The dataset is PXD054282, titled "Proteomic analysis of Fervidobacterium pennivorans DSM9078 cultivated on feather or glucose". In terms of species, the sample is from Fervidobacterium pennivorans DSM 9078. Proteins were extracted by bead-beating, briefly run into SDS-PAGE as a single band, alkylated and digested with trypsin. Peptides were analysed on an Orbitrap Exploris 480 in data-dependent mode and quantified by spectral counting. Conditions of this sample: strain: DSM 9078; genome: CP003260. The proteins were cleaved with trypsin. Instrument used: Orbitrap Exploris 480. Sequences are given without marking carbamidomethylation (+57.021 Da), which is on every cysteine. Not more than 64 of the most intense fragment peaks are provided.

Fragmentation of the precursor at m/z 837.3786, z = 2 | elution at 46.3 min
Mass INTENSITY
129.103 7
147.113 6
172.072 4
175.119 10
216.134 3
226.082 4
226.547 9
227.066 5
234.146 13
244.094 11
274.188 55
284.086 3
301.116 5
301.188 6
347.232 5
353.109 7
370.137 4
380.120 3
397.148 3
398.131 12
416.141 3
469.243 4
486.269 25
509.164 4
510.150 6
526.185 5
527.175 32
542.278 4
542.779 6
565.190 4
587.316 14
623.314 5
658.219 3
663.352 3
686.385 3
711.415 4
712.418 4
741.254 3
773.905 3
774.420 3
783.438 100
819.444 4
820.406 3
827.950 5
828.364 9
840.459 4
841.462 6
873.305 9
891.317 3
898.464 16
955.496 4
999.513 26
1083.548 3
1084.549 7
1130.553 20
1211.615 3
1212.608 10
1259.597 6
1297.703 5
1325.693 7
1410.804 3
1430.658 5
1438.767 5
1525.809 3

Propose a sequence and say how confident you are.
1. QDGNEMTDPVTPDVR (confidence 99%)

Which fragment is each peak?
172.072 int(GN), 175.119 y1, 226.082 b2-H2O, 227.066 b2-NH3, 244.094 b2, 274.188 y2, 284.086 b3-NH3, 301.116 b3, 397.148 b4-H2O, 398.131 b4-NH3, 416.141 int(DGNE), 469.243 y4-NH3, 486.269 y4, 526.185 b5-H2O, 527.175 b5-NH3, 587.316 y5, 658.219 b6-NH3, 686.385 y6, 783.438 y7, 828.364 prec-H2O++, 873.305 b8-H2O, 891.317 b8, 898.464 y8, 999.513 y9, 1130.553 y10, 1259.597 y11, 1430.658 y13

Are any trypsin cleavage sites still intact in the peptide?
It has none.